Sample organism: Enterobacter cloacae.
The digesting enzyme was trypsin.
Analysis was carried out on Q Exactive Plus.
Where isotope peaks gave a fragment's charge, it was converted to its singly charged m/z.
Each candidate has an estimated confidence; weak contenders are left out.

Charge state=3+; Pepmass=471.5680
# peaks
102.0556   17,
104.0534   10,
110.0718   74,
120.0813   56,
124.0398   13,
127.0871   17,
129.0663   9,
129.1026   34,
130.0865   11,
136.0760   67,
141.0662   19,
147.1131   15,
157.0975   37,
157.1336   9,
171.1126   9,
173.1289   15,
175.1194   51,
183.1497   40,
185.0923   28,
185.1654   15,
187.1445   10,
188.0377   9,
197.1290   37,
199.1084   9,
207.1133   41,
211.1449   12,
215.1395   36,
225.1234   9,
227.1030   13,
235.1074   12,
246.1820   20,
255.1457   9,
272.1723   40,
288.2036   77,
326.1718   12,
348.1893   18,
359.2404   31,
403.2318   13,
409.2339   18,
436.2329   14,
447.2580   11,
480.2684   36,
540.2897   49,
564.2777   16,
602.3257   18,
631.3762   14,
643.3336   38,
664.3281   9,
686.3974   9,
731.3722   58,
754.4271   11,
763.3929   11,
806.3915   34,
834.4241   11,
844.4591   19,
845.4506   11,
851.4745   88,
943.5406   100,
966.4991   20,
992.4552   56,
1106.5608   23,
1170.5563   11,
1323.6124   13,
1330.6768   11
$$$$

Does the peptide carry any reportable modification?
Yes, the following: oxidation on M4.

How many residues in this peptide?
Peptide length = 12 residues.

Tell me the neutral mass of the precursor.
It comes to 1411.682 Da, via (m/z − 1.00728) × 3.

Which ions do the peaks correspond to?
175.1194: y(1) | 288.2036: y(2) | 403.2318: y(3) | 540.2897: y(4) | 754.4271: y(6) | 851.4745: y(7) | 966.4991: y(8) | 1170.5563: y(10) | 1106.5608: y(10)-CH4SO | 225.1234: b(2)-H2O | 992.4552: b(9)-H2O | 102.0556: a(1) | 215.1395: a(2) | 564.2777: int PTIHD | 104.0534: immonium M | 110.0718: immonium H

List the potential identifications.
ELGM[Oxidation]DPTIHDIR - very high, 99%

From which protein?
Glycine--tRNA ligase alpha subunit (glyQ, A0A144S3Z5), residues 104 to 115.

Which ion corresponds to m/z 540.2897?
mz=540.2897; ion=y(4); description=the last 4 residues (HDIR), charge 1+

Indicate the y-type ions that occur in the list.
y1, y2, y3, y4, y6, y7, y8 and y10.

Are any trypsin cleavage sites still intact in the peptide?
The peptide contains none.